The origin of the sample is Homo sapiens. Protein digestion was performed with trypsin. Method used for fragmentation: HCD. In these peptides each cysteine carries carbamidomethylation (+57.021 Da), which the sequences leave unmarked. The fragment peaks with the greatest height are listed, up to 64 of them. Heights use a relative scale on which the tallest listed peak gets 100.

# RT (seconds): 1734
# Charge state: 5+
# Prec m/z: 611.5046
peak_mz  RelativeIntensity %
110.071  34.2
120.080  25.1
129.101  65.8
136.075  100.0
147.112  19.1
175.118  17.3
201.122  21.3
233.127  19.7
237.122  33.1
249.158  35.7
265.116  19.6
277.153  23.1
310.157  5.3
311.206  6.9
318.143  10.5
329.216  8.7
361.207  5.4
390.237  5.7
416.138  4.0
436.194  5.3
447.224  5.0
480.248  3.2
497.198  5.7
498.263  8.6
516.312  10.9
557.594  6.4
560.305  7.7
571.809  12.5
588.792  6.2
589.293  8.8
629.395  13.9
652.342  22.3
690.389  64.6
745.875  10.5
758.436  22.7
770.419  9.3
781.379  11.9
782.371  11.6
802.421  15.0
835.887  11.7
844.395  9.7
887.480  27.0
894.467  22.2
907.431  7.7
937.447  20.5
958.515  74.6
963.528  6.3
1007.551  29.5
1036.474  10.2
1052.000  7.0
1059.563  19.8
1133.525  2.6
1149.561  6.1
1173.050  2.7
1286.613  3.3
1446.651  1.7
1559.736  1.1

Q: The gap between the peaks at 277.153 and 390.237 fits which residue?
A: Spacing 113.084 -> leucine or isoleucine (L/I), residue mass 113.084.

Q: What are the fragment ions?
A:
m/z 147.112: y1
m/z 361.207: y3
m/z 498.263: y4
m/z 907.431: y8
m/z 1036.474: y9
m/z 1149.561: y10
m/z 1286.613: y11
m/z 1446.651: y12
m/z 1559.736: y13
m/z 844.395: y14++
m/z 937.447: y16++
m/z 1052.000: y18++
m/z 1133.525: y19++
m/z 277.153: b2
m/z 390.237: b3
m/z 129.101: y1-H2O
m/z 480.248: y4-H2O
m/z 835.887: y14-NH3++
m/z 1173.050: y20-H2O++
m/z 560.305: b5-H2O
m/z 249.158: a2
m/z 110.071: imm(H)
m/z 136.075: imm(Y)

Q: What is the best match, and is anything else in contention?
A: IYISTLPYTQSVQICHIEGSQHHVDK (99%)

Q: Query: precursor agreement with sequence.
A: We calculate m/z 611.5088, so the error is -6.9 ppm.